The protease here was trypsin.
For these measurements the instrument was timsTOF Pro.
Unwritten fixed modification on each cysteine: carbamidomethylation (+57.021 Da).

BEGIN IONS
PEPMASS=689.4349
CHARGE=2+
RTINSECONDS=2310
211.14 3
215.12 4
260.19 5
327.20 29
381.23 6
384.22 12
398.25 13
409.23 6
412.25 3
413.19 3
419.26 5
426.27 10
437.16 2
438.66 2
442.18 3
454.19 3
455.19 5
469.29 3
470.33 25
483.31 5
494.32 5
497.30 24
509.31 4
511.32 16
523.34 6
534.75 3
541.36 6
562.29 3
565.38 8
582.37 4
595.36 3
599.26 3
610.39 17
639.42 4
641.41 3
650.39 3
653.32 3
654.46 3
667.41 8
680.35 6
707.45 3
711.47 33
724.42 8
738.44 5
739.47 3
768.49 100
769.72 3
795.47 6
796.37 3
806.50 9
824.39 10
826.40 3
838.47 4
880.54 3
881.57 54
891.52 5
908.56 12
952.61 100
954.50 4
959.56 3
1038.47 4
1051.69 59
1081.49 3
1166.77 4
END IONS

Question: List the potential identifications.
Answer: VNIVALGGLAPLIK
Conf.: 0.99

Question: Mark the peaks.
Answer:
* 260.19 = y2+
* 470.33 = y4+
* 541.36 = y5+
* 654.46 = y6+
* 711.47 = y7+
* 768.49 = y8+
* 881.57 = y9+
* 952.61 = y10+
* 1051.69 = y11+
* 327.20 = b3+
* 426.27 = b4+
* 497.30 = b5+
* 610.39 = b6+
* 667.41 = b7+
* 724.42 = b8+
* 908.56 = b10+
* 650.39 = b7-NH3+
* 891.52 = b10-NH3+
* 211.14 = internal PL